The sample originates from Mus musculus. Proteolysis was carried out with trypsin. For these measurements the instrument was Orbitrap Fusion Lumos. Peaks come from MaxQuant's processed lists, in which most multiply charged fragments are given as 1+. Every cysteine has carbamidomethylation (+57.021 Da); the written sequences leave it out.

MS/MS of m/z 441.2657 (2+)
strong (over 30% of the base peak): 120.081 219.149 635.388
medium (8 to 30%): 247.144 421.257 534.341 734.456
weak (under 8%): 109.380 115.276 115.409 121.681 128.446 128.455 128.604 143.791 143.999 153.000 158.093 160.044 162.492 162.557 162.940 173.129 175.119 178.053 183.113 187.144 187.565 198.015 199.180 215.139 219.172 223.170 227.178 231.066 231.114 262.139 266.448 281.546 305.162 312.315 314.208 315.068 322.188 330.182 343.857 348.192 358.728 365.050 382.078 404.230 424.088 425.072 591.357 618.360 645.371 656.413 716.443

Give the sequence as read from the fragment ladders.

Precursor m/z 441.2657, charge 2+, neutral mass 880.517 Da.

The y series is read from the C-terminus and starts from water plus a proton (19.018):
y1 175.119: +156.101 = R
y2 322.188: +147.069 = F
y3 421.257: +99.069 = V
y4 534.341: +113.084 = L/I
y5 635.388: +101.047 = T
y6 734.456: +99.068 = V
What is left from the last y ion to MH+: 147.07 = F

b series, read from the N-terminus, beginning at a proton (1.007):
b2 247.144: +246.137 = a gap that could be F + V
b3 348.192: +101.048 = T

The spectrum matches FVTLVFR, whose calculated mass is 880.517 Da. The mass differences alone cannot distinguish L from I.

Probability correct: 0.99
Annotation: y1 +R 175.119, y2 +F 322.188, y3 +V 421.257, y4 +L 534.341, y5 +T 635.388, y6 +V 734.456, b2 +FV 247.144, b3 +T 348.192, y1-NH3 158.093, y2-NH3 305.162, y3-NH3 404.230, y5-NH3 618.360, y6-H2O 716.443, y6-H2O(2+) 358.728, b3-H2O 330.182, a2 219.149, internal TL-CO 187.144, internal TL 215.139, internal VTL 314.208, immonium F 120.081